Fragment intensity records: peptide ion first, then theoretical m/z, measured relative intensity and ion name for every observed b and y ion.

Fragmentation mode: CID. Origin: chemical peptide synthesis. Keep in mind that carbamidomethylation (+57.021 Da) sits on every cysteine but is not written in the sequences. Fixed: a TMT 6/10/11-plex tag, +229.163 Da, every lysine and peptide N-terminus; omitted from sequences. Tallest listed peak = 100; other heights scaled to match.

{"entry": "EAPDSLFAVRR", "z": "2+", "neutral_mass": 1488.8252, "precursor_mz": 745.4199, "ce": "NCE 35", "peakList": [[331.220,11.7,"y(2)"],[359.213,19.5,"b(1)"],[424.759,5.2,"y(7)^2+"],[430.250,13.0,"b(2)"],[482.272,1.3,"y(8)^2+"],[501.326,1.3,"y(4)"],[530.799,3.9,"y(9)^2+"],[566.317,29.9,"y(10)^2+"],[642.330,100.0,"b(4)"],[658.364,36.4,"b(10)^2+"],[729.362,10.4,"b(5)"],[761.478,2.6,"y(6)"],[842.446,5.2,"b(6)"],[848.510,67.5,"y(7)"],[989.514,6.5,"b(7)"],[1060.551,9.1,"b(8)"],[1131.627,19.5,"y(10)"],[1159.620,7.8,"b(9)"],[1315.721,64.9,"b(10)"]]}

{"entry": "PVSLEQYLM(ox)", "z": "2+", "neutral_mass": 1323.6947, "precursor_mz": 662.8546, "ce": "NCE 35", "peakList": [[279.137,31.0,"y(2)"],[426.291,22.0,"b(2)"],[442.201,29.0,"y(3)"],[513.323,3.0,"b(3)"],[570.259,20.0,"y(4)"],[626.407,12.0,"b(4)"],[699.302,7.0,"y(5)"],[755.450,21.0,"b(5)"],[812.386,2.0,"y(6)"],[883.509,53.0,"b(6)"],[899.418,12.0,"y(7)"],[1046.572,71.0,"b(7)"],[1159.656,100.0,"b(8)"]]}

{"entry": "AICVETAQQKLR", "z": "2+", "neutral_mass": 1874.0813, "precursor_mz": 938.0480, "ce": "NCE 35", "peakList": [[288.203,2.0,"y(2)"],[301.207,44.0,"b(1)"],[414.291,53.0,"b(2)"],[486.811,2.0,"y(6)^2+"],[537.335,9.0,"y(7)^2+"],[574.322,61.0,"b(3)"],[601.856,2.0,"y(8)^2+"],[645.461,30.0,"y(3)"],[651.391,5.0,"y(9)^2+"],[673.390,32.0,"b(4)"],[731.406,12.0,"y(10)^2+"],[773.519,20.0,"y(4)"],[787.948,41.0,"y(11)^2+"],[794.450,27.0,"b(10)^2+"],[802.433,75.0,"b(5)"],[850.992,56.0,"b(11)^2+"],[901.578,34.0,"y(5)"],[903.481,34.0,"b(6)"],[972.615,42.0,"y(6)"],[974.518,15.0,"b(7)"],[1073.663,100.0,"y(7)"],[1102.576,22.0,"b(8)"],[1202.705,87.0,"y(8)"],[1230.635,14.0,"b(9)"],[1301.774,54.0,"y(9)"],[1461.805,99.0,"y(10)"],[1574.889,69.0,"y(11)"],[1587.893,14.0,"b(10)"],[1700.977,45.0,"b(11)"]]}

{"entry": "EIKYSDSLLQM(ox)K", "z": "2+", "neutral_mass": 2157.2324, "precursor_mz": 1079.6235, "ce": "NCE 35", "peakList": [[829.555,11.1,"b(3)"],[900.521,66.7,"y(11)^2+"],[964.570,55.6,"y(6)"],[992.618,11.1,"b(4)"],[1194.677,100.0,"b(6)"],[1507.877,11.1,"b(9)"],[1635.936,11.1,"b(10)"]]}

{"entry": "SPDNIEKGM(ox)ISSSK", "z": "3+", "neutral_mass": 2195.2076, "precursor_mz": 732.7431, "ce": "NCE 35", "peakList": [[317.202,25.0,"b(1)"],[529.282,75.0,"b(3)"],[621.858,50.0,"b(7)^2+"],[637.372,25.0,"y(4)"],[720.910,25.0,"y(9)^2+"],[834.474,100.0,"y(11)^2+"],[885.452,25.0,"b(6)"],[940.514,75.0,"y(13)^2+"]]}

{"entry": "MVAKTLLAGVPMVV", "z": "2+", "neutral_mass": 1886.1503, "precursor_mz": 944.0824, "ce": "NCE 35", "peakList": [[445.248,8.0,"y(4)"],[460.279,1.0,"b(2)"],[531.316,3.0,"b(3)"],[544.316,10.0,"y(5)"],[601.338,12.0,"y(6)"],[608.399,3.0,"b(7)^2+"],[643.917,14.0,"b(8)^2+"],[672.375,100.0,"y(7)"],[678.928,3.0,"y(11)^2+"],[714.446,36.0,"y(12)^2+"],[721.962,54.0,"b(10)^2+"],[770.488,6.0,"b(11)^2+"],[785.459,2.0,"y(8)"],[836.009,50.0,"b(12)^2+"],[885.543,66.0,"b(13)^2+"],[888.574,19.0,"b(4)"],[898.543,9.0,"y(9)"],[1215.790,3.0,"b(7)"],[1286.827,2.0,"b(8)"],[1343.849,32.0,"b(9)"],[1442.917,10.0,"b(10)"]]}

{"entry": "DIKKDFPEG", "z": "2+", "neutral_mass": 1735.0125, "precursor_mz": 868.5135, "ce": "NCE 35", "peakList": [[345.197,5.0,"b(1)"],[449.203,2.0,"y(4)"],[458.281,2.0,"b(2)"],[586.902,8.0,"b(4)^2+"],[639.877,1.0,"y(7)^2+"],[644.416,100.0,"b(5)^2+"],[696.419,17.0,"y(8)^2+"],[717.950,16.0,"b(6)^2+"],[766.476,3.0,"b(7)^2+"],[815.539,6.0,"b(3)"],[830.997,16.0,"b(8)^2+"],[921.488,1.0,"y(6)"],[1278.746,3.0,"y(7)"],[1287.824,5.0,"b(5)"],[1391.830,4.0,"y(8)"]]}

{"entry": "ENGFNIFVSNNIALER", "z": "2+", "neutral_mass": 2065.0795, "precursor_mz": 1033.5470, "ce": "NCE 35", "peakList": [[304.162,1.0,"y(2)"],[359.213,13.0,"b(1)"],[417.246,4.0,"y(3)"],[473.256,15.0,"b(2)"],[488.283,13.0,"y(4)"],[530.277,15.0,"b(3)"],[601.367,10.0,"y(5)"],[638.356,1.0,"y(11)^2+"],[677.346,23.0,"b(4)"],[695.378,3.0,"y(12)^2+"],[715.410,10.0,"y(6)"],[768.912,2.0,"y(13)^2+"],[791.389,100.0,"b(5)"],[797.423,1.0,"y(14)^2+"],[829.453,16.0,"y(7)"],[854.444,2.0,"y(15)^2+"],[904.473,83.0,"b(6)"],[916.485,94.0,"y(8)"],[1015.553,71.0,"y(9)"],[1051.541,58.0,"b(7)"],[1150.609,61.0,"b(8)"],[1162.621,99.0,"y(10)"],[1237.641,11.0,"b(9)"],[1275.706,31.0,"y(11)"],[1351.684,10.0,"b(10)"],[1389.749,35.0,"y(12)"],[1465.727,12.0,"b(11)"],[1536.817,12.0,"y(13)"],[1578.811,16.0,"b(12)"],[1593.838,21.0,"y(14)"],[1649.849,10.0,"b(13)"],[1707.881,26.0,"y(15)"],[1762.932,5.0,"b(14)"],[1891.975,20.0,"b(15)"]]}

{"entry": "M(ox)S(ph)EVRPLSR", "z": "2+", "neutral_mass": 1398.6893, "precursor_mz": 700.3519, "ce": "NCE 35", "peakList": [[262.151,3.0,"y(2)"],[314.698,1.0,"y(5)^2+"],[377.206,14.0,"b(1)"],[428.754,4.0,"y(7)^2+"],[464.712,6.0,"b(5)^2+"],[472.288,100.0,"y(4)"],[512.253,16.0,"y(8)^2+"],[513.238,2.0,"b(6)^2+"],[544.204,8.0,"b(2)"],[569.780,5.0,"b(7)^2+"],[613.296,6.0,"b(8)^2+"],[628.389,25.0,"y(5)"],[673.247,28.0,"b(3)"],[727.457,41.0,"y(6)"],[772.315,12.0,"b(4)"],[856.500,22.0,"y(7)"],[928.416,53.0,"b(5)"],[1023.498,16.0,"y(8)"],[1025.469,2.0,"b(6)"],[1138.553,2.0,"b(7)"],[1225.585,5.0,"b(8)"]]}

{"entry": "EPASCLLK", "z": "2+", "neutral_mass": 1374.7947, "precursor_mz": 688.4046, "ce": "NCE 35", "peakList": [[359.213,54.0,"b(1)"],[376.276,20.0,"y(1)"],[456.266,3.0,"b(2)"],[489.360,12.0,"y(2)"],[509.302,10.0,"y(7)^2+"],[527.303,6.0,"b(3)"],[602.444,10.0,"y(3)"],[614.335,6.0,"b(4)"],[762.474,8.0,"y(4)"],[774.365,6.0,"b(5)"],[849.507,13.0,"y(5)"],[887.449,8.0,"b(6)"],[920.544,3.0,"y(6)"],[1000.534,14.0,"b(7)"],[1017.596,100.0,"y(7)"]]}